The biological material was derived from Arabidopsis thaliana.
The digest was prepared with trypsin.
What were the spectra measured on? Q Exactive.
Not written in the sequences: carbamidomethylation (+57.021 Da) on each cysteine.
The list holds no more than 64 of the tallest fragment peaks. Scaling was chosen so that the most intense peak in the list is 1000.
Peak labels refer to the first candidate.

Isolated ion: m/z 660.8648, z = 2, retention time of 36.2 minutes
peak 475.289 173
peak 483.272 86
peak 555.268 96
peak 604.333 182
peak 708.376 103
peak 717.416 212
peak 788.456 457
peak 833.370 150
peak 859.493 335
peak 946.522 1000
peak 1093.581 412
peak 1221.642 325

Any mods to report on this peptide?
Negative.

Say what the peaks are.
475.289 -> y4; 604.333 -> y5; 717.416 -> y6; 788.456 -> y7; 859.493 -> y8; 946.522 -> y9; 1093.581 -> y10; 1221.642 -> y12

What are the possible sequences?
VGAFSAALETINK (99%)

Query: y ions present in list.
y4, y5, y6, y7, y8, y9, y10 and y12.